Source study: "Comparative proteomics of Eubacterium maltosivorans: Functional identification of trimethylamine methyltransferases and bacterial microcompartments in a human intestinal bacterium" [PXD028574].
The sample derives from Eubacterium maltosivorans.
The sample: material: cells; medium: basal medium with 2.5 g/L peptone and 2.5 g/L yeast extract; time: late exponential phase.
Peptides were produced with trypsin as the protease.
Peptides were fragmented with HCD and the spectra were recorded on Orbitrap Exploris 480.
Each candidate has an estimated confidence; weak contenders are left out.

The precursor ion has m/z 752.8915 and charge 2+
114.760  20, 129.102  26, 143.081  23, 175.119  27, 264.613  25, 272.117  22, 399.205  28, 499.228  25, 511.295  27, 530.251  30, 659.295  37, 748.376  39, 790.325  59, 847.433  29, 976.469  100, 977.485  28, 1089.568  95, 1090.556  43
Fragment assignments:
175.119 y(1)
748.376 y(7)
847.433 y(8)
1089.568 y(10)
Peptide call: ASGSIIEVNTGGMIR 90%
Modified residues: none
Molecular formula: C62H109N19O22S
Mass error: -2.0 ppm
Share of listed intensity explained: 28%
Bond coverage: 4 of 14
From protein: Histidinol-phosphatase (CPZ25_001735, A0A4P9C671)
Protein positions: 207-221
Species: Eubacterium maltosivorans
Precursor neutral mass: 1503.768 Da
Residues the ladder does not order: A1-I5, I6-E7, N9-I14